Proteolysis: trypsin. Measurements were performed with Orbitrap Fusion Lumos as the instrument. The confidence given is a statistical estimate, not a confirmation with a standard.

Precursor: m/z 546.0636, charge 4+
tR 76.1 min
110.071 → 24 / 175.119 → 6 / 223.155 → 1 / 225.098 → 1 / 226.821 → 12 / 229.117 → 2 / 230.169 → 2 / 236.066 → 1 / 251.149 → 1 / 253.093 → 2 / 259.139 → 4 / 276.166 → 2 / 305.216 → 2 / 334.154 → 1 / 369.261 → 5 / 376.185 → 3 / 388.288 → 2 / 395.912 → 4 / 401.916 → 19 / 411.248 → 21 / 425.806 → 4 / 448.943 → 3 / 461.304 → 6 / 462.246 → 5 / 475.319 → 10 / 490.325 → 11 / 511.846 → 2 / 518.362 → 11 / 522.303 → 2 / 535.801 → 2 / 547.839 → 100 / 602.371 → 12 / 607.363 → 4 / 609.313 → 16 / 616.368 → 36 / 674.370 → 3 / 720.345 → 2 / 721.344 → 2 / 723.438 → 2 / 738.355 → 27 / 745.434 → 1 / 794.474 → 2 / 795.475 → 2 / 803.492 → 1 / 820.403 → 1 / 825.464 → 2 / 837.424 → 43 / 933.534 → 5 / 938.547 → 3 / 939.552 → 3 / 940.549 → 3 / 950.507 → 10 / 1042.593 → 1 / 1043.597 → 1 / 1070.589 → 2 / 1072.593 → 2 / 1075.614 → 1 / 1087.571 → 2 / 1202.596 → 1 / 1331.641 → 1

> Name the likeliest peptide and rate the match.
[TMTpro]-K[TMTpro]LEDHIVEFWTR, probability 99%

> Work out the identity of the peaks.
175.119 [y1 +R] | 276.166 [y2 +T] | 462.246 [y3 +W] | 609.313 [y4 +F] | 738.355 [y5 +E] | 837.424 [y6 +V] | 950.507 [y7 +I] | 1087.571 [y8 +H] | 1202.596 [y9 +D] | 1331.641 [y10 +E] | 369.261 [b1^2 +[TMTpro]-K[TMTpro]] | 425.806 [b2^2 +L] | 490.325 [b3^2 +E] | 547.839 [b4^2 +D] | 616.368 [b5^2 +H] | 411.248 [b5^3] | 448.943 [b6^3 +I] | 259.139 [y2-NH3] | 720.345 [y5-H2O] | 820.403 [y6-NH3] | 607.363 [b5-H2O^2] | 223.155 [HI-CO internal] | 225.098 [DH-CO internal] | 229.117 [VE internal] | 251.149 [HI internal] | 253.093 [DH internal] | 334.154 [FW internal] | 376.185 [VEF internal] | 110.071 [immonium H] | 305.216 [whole tag]